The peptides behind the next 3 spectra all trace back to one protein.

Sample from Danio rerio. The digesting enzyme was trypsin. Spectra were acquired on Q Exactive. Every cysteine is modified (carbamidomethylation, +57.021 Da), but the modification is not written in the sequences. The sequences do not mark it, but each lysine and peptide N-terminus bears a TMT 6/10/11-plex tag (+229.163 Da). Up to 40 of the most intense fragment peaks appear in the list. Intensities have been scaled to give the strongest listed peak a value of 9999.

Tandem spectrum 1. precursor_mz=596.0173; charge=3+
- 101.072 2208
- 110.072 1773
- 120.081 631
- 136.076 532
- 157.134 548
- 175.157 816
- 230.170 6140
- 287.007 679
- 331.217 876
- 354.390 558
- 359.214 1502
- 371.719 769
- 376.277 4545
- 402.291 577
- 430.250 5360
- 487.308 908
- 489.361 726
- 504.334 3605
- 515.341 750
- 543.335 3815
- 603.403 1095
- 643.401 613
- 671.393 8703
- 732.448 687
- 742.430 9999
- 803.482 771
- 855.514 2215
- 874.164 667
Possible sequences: {"EAIQAIQAEVQK": "99%"}
Fragment matches: 101.072 imm. Q | 230.170 intact tag | 331.217 a1 | 359.214 b1 | 376.277 y1 | 430.250 b2 | 487.308 y2-NH3 | 504.334 y2 | 515.341 a3 | 543.335 b3 | 603.403 y3 | 643.401 a4 | 671.393 b4 | 732.448 y4 | 742.430 b5 | 803.482 y5 | 855.514 b6

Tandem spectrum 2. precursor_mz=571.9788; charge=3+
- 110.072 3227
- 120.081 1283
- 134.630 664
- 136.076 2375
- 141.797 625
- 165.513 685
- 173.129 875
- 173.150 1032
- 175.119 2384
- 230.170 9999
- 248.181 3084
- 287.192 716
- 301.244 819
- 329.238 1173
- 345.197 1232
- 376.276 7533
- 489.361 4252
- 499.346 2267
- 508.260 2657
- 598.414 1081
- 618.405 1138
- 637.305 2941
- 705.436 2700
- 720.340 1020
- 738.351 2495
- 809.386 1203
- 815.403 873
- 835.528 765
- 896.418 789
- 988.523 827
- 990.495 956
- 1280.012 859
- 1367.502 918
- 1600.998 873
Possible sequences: {"DYETASLSEIK": "99%"}
Fragment matches: 136.076 imm. Y | 230.170 intact tag | 345.197 b1 | 376.276 y1 | 489.361 y2 | 508.260 b2 | 618.405 y3 | 637.305 b3 | 705.436 y4 | 720.340 b4-H2O | 738.351 b4 | 809.386 b5 | 896.418 b6

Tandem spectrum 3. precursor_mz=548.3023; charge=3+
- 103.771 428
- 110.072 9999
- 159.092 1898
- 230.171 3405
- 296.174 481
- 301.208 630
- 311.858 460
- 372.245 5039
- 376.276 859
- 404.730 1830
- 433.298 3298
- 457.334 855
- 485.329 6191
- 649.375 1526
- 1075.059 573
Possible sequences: {"AAIHEGWTDGK": "99%"}
Fragment matches: 110.072 imm. H | 159.092 imm. W | 230.171 intact tag | 301.208 b1 | 372.245 b2 | 376.276 y1 | 404.730 b6 2+ | 433.298 y2 | 457.334 a3 | 485.329 b3 | 649.375 y4

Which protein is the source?
Alpha-actinin-4 isoform X2 (actn4, A0A8M9QL95).

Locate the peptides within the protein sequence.
AAIHEGWTDGK (412-422), DYETASLSEIK (430-440), EAIQAIQAEVQK (575-586).

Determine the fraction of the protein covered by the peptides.
34/923 residues (4%).